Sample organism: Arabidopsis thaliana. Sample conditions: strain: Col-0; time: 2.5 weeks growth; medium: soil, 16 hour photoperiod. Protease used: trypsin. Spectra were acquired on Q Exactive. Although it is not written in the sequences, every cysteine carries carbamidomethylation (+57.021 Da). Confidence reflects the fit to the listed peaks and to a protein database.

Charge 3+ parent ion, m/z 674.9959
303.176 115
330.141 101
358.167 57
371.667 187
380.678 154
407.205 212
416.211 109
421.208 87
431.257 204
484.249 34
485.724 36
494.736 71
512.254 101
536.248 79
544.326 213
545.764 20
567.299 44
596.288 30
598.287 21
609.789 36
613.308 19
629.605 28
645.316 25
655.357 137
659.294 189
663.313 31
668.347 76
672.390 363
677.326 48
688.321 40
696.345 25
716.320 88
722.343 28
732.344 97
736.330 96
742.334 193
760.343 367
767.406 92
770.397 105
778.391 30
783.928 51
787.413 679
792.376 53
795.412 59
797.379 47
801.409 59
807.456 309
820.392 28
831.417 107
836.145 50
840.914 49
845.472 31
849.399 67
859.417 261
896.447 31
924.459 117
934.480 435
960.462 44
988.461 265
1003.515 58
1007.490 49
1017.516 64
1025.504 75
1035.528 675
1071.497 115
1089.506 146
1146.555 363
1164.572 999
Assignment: SGRPGGM[Oxidation]TVETFDQLQQR
Confidence: uncertain
Alternative assignments: SGRP[Oxidation]GGMTVETFDQLQQR (uncertain)
The fragments leave the site open.
Protein: Large ribosomal subunit protein uL13c (RPL13, Q9SYL9); Location: 168-185; Protein's organism: Arabidopsis thaliana; Measured neutral mass: 2021.966 Da
Matched peaks for the leading candidate: 303.176 is y(2) | 371.667 is b(8)-H2O^2 | 380.678 is b(8)^2 | 421.208 is b(9)-H2O^2 | 485.724 is b(10)-H2O^2 | 494.736 is b(10)^2 | 512.254 is b(6) | 536.248 is b(11)-H2O^2 | 544.326 is y(4) | 609.789 is b(12)-H2O^2 | 655.357 is y(5)-NH3 | 659.294 is b(7) | 672.390 is y(5) | 696.345 is b(8)-CH4SO | 742.334 is b(8)-H2O | 760.343 is b(8) | 770.397 is y(6)-NH3 | 787.413 is y(6) | 795.412 is b(9)-CH4SO | 831.417 is a(9) | 859.417 is b(9) | 924.459 is b(10)-CH4SO | 934.480 is y(7) | 960.462 is a(10) | 988.461 is b(10) | 1017.516 is y(8)-H2O | 1025.504 is b(11)-CH4SO | 1035.528 is y(8) | 1071.497 is b(11)-H2O | 1089.506 is b(11) | 1146.555 is y(9)-H2O | 1164.572 is y(9)